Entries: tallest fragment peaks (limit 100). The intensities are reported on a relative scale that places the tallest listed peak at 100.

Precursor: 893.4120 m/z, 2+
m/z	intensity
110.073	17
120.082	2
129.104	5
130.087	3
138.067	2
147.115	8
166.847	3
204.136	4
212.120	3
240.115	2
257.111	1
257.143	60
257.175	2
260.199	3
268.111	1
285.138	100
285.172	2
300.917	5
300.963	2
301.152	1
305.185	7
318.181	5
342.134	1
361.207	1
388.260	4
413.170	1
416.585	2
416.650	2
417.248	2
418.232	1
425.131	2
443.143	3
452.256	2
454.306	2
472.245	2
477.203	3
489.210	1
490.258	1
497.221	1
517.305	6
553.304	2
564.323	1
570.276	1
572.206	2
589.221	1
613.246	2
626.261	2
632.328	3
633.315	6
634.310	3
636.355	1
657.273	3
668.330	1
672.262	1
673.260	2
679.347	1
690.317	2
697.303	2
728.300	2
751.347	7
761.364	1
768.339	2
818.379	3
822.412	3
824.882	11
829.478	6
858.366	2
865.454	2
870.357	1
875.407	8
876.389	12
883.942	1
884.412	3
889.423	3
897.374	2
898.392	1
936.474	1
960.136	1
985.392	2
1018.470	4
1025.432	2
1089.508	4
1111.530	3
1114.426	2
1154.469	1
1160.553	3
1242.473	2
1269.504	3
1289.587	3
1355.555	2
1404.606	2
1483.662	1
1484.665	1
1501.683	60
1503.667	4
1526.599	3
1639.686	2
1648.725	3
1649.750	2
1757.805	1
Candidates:
1) HFPDEAAEQEDEGAIK [0.99]
Theoretical neutral mass: 1784.7853 Da; Precursor error: +13.5 ppm; Intensity explained: 69%; Cleavages seen: 15 of 15; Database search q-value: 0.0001; Observed mass: 1784.809 Da; Residues whose order the peaks leave open: none
Assignments: y1 at 147.115, y2 at 260.199, y4 at 388.260, y5 at 517.305, y6 at 632.328, y7 at 761.364, y8 at 889.423, y9 at 1018.470, y10 at 1089.508, y11 at 1160.553, y12 at 1289.587, y13 at 1404.606, y14 at 1501.683, y14(2+) at 751.347, y15 at 1648.725, y15(2+) at 824.882, b2 at 285.138, b4 at 497.221, b5 at 626.261, b6 at 697.303, b7 at 768.339, b8 at 897.374, b9 at 1025.432, b10 at 1154.469, b11 at 1269.504, b13(2+) at 728.300, b14 at 1526.599, b15 at 1639.686, y1-H2O at 129.104, y1-NH3 at 130.087, y14-H2O at 1483.662, y14-NH3 at 1484.665, a2 at 257.143, precursor-H2O(2+) at 884.412, internal-PDE at 342.134, internal-PDEA at 413.170, imm. H at 110.073, imm. F at 120.082

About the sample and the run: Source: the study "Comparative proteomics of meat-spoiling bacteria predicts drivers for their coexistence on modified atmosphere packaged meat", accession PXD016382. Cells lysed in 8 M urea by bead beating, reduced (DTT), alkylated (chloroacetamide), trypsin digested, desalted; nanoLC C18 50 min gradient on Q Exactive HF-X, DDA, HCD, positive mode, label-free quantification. Experimental condition: material: bacterial cells; medium: meat simulation medium; time: exponential growth phase. Proteolysis: trypsin. MS instrument: Q Exactive HF-X | fragmentation: HCD.